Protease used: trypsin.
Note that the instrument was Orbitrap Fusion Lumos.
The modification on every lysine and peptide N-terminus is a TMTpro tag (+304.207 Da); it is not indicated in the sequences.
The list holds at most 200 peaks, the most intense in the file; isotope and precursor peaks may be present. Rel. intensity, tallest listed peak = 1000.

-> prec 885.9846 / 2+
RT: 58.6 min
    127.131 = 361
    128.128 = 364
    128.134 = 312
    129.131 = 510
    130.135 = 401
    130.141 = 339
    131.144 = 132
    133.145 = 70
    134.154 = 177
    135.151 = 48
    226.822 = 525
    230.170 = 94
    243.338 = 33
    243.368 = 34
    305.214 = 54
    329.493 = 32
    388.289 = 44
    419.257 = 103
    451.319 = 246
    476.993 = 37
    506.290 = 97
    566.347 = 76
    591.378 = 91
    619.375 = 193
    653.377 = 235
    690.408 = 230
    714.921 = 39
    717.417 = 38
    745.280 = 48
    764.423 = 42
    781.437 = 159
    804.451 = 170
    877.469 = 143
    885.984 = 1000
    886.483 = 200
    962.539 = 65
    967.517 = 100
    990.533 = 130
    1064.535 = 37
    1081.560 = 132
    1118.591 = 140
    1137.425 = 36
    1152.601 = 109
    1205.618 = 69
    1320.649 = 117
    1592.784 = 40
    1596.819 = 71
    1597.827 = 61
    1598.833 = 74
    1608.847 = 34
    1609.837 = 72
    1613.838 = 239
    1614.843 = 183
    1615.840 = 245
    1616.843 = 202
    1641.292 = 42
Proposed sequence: NSLANWQSDK
Certainty: 99%
Monoisotopic mass: 1769.9557 Da
Precursor error: -0.6 ppm
Bond coverage: 9 of 9
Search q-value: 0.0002
Observed mass: 1769.955 Da
Stretches of unproven order: none
Fragment assignments:
451.319  y1
566.347  y2
653.377  y3
781.437  y4
967.517  y5
1081.560  y6
1152.601  y7
419.257  b1
506.290  b2
619.375  b3
690.408  b4
804.451  b5
990.533  b6
1118.591  b7
1205.618  b8
1320.649  b9
1064.535  y6-NH3
591.378  a3
962.539  a6
877.469  prec-NH3^2
885.984  prec^2
305.214  cleaved tag
127.131  reporter ion
128.128  reporter ion
128.134  reporter ion
129.131  reporter ion
130.135  reporter ion
130.141  reporter ion
131.144  reporter ion
133.145  reporter ion
134.154  reporter ion
135.151  reporter ion
886.483  prec^2 13C